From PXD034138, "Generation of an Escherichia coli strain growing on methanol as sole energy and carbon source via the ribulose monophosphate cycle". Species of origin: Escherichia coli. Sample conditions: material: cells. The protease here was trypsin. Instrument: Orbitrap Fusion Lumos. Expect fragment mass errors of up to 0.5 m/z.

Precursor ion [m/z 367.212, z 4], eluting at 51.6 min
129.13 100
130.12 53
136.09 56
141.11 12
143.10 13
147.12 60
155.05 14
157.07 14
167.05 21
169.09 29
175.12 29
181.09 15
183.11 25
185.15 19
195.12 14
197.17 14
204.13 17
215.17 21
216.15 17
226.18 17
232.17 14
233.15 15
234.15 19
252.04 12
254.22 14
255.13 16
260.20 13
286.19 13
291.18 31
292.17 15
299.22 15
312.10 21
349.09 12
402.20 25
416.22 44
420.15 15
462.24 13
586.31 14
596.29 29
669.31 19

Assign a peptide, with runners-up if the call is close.
KGIYKLETIEGSK
How sure: very high
Not ruled out: nothing close

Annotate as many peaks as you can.
y1-H2O 129.13, y1 147.12, imm Y 136.09, y3 291.18, b2-NH3 169.09, y4-H2O 402.20, y12 2+ 669.31, y2 234.15, b3 299.22, y4 420.15, b4 462.24

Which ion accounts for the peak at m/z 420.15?
m/z 420.15, ion y4, the last 4 residues (EGSK), charge 1+.

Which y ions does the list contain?
y1, y2, y3, y4 and y12.

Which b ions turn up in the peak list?
b3 and b4.

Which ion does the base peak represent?
The ion at m/z 129.13 is y1-H2O, corresponding to the last residue (K), charge 1+ after loss of water.